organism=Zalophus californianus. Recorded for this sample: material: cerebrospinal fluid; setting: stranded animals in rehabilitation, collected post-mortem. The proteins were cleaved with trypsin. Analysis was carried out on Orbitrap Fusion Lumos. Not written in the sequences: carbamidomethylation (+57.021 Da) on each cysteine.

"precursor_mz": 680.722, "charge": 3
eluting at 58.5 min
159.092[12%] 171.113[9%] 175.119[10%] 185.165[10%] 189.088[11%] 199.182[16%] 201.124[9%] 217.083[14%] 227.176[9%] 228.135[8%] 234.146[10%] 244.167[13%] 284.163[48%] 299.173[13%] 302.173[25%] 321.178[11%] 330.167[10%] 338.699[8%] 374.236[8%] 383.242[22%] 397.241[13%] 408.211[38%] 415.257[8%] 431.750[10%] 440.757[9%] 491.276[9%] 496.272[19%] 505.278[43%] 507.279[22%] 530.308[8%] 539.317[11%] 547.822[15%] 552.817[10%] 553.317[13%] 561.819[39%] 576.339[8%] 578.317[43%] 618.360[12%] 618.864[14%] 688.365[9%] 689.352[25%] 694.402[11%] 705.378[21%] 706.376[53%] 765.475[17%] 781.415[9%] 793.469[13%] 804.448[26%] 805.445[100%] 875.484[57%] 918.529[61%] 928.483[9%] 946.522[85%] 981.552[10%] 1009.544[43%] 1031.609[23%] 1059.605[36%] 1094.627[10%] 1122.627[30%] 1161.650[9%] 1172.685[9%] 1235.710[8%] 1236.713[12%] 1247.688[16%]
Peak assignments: 234.146 (y2 +SK); 321.178 (y3 +S); 408.211 (y4 +S); 507.279 (y5 +V); 578.317 (y6 +A); 706.376 (y7 +Q); 805.445 (y8 +V); 918.529 (y9 +I); 1031.609 (y10 +L); 1247.688 (y12 +SE); 694.402 (b7); 793.469 (b8 +V); 397.241 (b8(2+)); 440.757 (b9(2+) +S); 1009.544 (b10 +E); 505.278 (b10(2+)); 1122.627 (b11 +L); 561.819 (b11(2+)); 1235.710 (b12 +I); 618.360 (b12(2+)); 688.365 (y7-H2O); 689.352 (y7-NH3); 338.699 (b7-H2O(2+)); 431.750 (b9-H2O(2+)); 496.272 (b10-H2O(2+)); 552.817 (b11-H2O(2+)); 765.475 (a8); 981.552 (a10); 171.113 (int. AV); 189.088 (int. SE-CO); 199.182 (int. LI-CO); 217.083 (int. SE); 227.176 (int. LI); 228.135 (int. VQ); 284.163 (int. PSV); 299.173 (int. VQA); 330.167 (int. SEL); 618.864 (b12(2+) M+1); 1236.713 (b12 M+1)
Best candidate: RKPAGPSVSELIVQAVSSSK
Certainty: 99%
Modified residues: none
Monoisotopic mass: 2039.1375 Da
Explained intensity: 66%
Bond coverage: 12 of 19
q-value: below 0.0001
Observed mass: 2039.144 Da
Order not fixed by the main ion series: R1-S7, S19-K20